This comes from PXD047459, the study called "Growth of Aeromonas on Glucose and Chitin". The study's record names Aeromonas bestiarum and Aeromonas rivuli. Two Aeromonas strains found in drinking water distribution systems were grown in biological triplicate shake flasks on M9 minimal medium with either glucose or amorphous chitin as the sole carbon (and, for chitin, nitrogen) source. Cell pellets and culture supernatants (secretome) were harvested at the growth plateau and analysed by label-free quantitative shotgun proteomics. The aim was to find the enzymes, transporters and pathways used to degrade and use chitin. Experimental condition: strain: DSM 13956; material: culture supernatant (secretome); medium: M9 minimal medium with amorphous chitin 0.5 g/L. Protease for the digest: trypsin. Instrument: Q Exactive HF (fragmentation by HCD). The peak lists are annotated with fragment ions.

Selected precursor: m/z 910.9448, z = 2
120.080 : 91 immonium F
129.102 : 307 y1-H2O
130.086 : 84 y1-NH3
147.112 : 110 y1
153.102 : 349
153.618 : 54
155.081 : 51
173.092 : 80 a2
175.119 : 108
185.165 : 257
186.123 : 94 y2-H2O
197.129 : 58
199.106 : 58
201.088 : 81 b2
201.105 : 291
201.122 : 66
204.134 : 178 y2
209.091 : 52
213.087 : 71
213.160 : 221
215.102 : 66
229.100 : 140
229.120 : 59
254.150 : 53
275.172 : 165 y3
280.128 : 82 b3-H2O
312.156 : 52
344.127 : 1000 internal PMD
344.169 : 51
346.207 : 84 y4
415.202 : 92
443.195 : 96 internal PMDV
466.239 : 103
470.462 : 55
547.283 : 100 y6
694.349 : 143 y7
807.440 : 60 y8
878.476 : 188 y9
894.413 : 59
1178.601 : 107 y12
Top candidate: EAPMDVSNVALFNSAAGK 99%
Calculated mass: 1819.8774 Da; Explained intensity: 56%; Bond coverage: 10 of 17; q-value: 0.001; Source protein: Large ribosomal subunit protein uL24 (rplX, A0AAP4JFI4); Neutral mass: 1819.875 Da; Stretches of unproven order: E1-A2, P3-V6, S7-V9, N13-S14